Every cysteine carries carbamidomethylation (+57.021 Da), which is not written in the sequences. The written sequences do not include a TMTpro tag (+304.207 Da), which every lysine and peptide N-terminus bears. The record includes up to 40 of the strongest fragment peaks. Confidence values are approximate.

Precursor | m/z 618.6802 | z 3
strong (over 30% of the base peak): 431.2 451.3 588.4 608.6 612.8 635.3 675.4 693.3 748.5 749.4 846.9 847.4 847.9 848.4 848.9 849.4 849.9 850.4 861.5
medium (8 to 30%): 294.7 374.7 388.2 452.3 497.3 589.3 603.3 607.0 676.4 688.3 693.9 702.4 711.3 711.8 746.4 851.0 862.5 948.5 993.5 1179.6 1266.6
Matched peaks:
294.7 → y2^2
374.7 → b4^2
431.2 → b5^2 or y9^3
451.3 → y1
452.3 → y1 iso1
497.3 → y6^2
588.4 → y2
589.3 → y2 iso1
612.8 → precursor-18^3
635.3 → b3
675.4 → y3
676.4 → y3 iso1
693.3 → b10-18^2
702.4 → b10^2
746.4 → y4
748.5 → b4
749.4 → b4 iso1
861.5 → b5
862.5 → b5 iso1
948.5 → b6
993.5 → y6
1179.6 → b8
1266.6 → b9
Putative peptide: VCALLSCASHK (0.99)
PTMs: only the fixed ones
Bond coverage: 8 of 10
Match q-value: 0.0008
Observed mass: 1853.019 Da
Order not fixed by the main ion series: V1-A3

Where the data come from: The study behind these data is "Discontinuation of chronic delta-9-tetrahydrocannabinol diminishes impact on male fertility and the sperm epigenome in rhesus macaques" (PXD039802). The specimen is from Macaca mulatta. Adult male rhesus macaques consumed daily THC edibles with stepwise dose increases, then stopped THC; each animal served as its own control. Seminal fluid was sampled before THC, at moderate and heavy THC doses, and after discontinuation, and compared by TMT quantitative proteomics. Recorded for this sample: run type: fraction series; material: seminal fluid; mixed conditions: pre-THC, moderate THC, heavy THC and post-discontinuation samples plus pooled reference. Digest: trypsin. Measurements were performed with Orbitrap Fusion as the instrument. Low-resolution MS/MS; allow 0.5 m/z on fragment masses.